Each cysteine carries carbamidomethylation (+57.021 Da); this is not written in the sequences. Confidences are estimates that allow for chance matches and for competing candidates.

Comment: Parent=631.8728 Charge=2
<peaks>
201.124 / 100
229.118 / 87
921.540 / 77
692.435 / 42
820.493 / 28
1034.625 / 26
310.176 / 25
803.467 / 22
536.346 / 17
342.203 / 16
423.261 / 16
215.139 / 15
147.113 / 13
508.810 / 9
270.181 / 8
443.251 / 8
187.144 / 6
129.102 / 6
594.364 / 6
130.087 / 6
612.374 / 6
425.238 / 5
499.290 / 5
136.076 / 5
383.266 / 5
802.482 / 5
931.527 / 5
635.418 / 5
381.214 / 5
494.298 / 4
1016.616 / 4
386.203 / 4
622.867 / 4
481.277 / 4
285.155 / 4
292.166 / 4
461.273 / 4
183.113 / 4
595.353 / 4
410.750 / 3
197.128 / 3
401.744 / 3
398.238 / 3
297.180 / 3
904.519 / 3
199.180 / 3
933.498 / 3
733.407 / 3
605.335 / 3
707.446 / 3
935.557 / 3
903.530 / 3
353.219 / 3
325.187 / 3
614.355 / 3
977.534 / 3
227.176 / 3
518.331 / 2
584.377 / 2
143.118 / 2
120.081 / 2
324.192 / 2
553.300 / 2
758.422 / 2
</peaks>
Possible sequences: {"DLLTQGVLLYK": "99%"}
Molecular formula: C59H99N13O17 | Explained intensity: 88% | Protein match: ADP-ribosylation factor-binding protein GGA2 (GGA2, Q9UJY4) | Residues: 301-311 | Precursor neutral mass: 1261.731 Da
Peak annotations:
y1-H2O: 129.102
y1-NH3: 130.087
imm Y: 136.076
y1: 147.113
int. LT-CO: 187.144
int. LT-H2O: 197.128
int. LL-CO: 199.180
a2: 201.124
int. LT: 215.139
int. LL: 227.176
b2: 229.118
int. GVL: 270.181
int. QGV: 285.155
y2-H2O: 292.166
y2: 310.176
b3-H2O: 324.192
b3: 342.203
int. GVLL: 383.266
int. TQGV: 386.203
int. QGVL: 398.238
y7++: 410.750
y3: 423.261
b4-H2O: 425.238
b4: 443.251
y8++: 461.273
y9-H2O++: 508.810
y4-H2O: 518.331
y4: 536.346
b5-H2O: 553.300
parent-H2O++: 622.867
y5: 635.418
y6: 692.435
y7-NH3: 803.467
y7: 820.493
y8-H2O: 903.530
y8-NH3: 904.519
y8: 921.540
b9-H2O: 935.557
y9-H2O: 1016.616
y9: 1034.625

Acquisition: This sample is of Homo sapiens origin. Method used for fragmentation: HCD.